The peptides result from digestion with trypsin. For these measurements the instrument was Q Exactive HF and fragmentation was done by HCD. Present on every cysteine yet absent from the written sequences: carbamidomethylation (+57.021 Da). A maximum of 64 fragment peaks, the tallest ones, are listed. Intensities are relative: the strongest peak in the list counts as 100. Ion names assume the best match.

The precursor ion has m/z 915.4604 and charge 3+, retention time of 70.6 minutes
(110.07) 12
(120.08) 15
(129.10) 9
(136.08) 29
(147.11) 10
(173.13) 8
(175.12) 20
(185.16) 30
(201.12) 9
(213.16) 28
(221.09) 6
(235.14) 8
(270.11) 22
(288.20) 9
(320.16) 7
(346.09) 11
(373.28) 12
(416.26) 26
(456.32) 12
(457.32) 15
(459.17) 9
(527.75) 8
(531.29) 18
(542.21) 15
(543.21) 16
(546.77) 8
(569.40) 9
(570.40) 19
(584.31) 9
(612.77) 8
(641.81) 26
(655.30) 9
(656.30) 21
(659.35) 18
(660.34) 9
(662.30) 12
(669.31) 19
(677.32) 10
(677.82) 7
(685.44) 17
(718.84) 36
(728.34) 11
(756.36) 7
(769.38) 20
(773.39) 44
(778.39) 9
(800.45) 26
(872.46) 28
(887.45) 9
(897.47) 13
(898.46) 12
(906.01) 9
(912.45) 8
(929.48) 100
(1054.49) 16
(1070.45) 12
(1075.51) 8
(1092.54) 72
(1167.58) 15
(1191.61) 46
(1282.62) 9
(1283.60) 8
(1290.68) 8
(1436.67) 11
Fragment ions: 175.12 [y1 +R] | 288.20 [y2 +L] | 416.26 [y3 +Q] | 531.29 [y4 +D] | 659.35 [y5 +Q] | 773.39 [y6 +N] | 872.46 [y7 +V] | 929.48 [y8 +G] | 1092.54 [y9 +Y] | 546.77 [y9++] | 1191.61 [y10 +V] | 1290.68 [y11 +V] | 213.16 [b2 +VL] | 1054.49 [b10] | 527.75 [b10++] | 1167.58 [b11 +L] | 1282.62 [b12 +D] | 641.81 [b12++] | 677.32 [b13++ +A] | 756.36 [y6-NH3] | 912.45 [y8-NH3] | 1436.67 [b14-H2O] | 718.84 [b14-H2O++] | 185.16 [a2] | 173.13 [int. TV-CO] | 201.12 [int. TV] | 221.09 [int. YG] | 320.16 [int. VYG] | 110.07 [Imm-H] | 120.08 [Imm-F] | 136.08 [Imm-Y]
Plausible peptides:
* VLFSHPGSNDLDATVVYGVNQDQLR, secure
Mods: none
Monoisotopic mass: 2743.3566 Da
Precursor error: +1.0 ppm
Backbone bonds with an ion: 16 of 24
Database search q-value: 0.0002